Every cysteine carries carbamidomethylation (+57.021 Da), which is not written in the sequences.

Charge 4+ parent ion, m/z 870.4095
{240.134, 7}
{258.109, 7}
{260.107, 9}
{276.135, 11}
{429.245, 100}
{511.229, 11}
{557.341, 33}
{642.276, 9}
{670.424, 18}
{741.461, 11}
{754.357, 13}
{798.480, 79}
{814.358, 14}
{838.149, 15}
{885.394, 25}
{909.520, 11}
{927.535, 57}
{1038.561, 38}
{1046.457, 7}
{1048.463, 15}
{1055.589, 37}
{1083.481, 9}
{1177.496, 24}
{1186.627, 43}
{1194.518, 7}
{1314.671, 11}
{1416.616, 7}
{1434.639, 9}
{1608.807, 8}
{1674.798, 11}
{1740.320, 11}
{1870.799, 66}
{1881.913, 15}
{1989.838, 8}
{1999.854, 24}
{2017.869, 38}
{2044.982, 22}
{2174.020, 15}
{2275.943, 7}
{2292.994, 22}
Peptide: MPGPCVTAAYEKEYGTDFFQMQEGAIKPGQK
Assignment confidence: 98%
Also possible: none close
Monoisotopic mass: 3477.6043 Da
Precursor mass error: +1.3 ppm
Backbone bonds with an ion: 18 of 30
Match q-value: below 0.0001
Protein match: adenine phosphoribosyltransferase (SMACR_04987, A0A8S8ZF45)
Species: Sordaria macrospora
Neutral mass: 3477.609 Da
Order not shown by the fragments: M1-V6, T7-A8, G15-D17, Q22-E23, P28-K31
Assignments:
258.109 → internal-QE
260.107 → internal-CV
276.135 → internal-FQ
429.245 → y(4)
511.229 → internal-PGPCV
557.341 → y(5)
642.276 → b(6)
670.424 → y(6)
741.461 → y(7)
798.480 → y(8)
814.358 → b(8)
885.394 → b(9)
909.520 → y(9)-H2O
1038.561 → y(10)-NH3
1048.463 → b(10)
1055.589 → y(10)
1177.496 → b(11)
1186.627 → y(11)
1314.671 → y(12)
1416.616 → b(13)-H2O
1434.639 → b(13)
1608.807 → y(14)
1870.799 → b(17)
1881.913 → y(17)
1999.854 → b(18)-H2O
2017.869 → b(18)
2044.982 → y(18)
2174.020 → y(19)
2292.994 → b(20)

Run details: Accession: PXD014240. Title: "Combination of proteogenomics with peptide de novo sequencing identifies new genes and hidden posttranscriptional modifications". In terms of species, the sample is from Sordaria macrospora. Sample conditions: strain: R19027 (wild type); genotype: wild type; genome: PRJNA391581; material: mycelium; time: 7 days; medium: BMM liquid medium; method: trypsin digestion, pH 8. Digested with trypsin.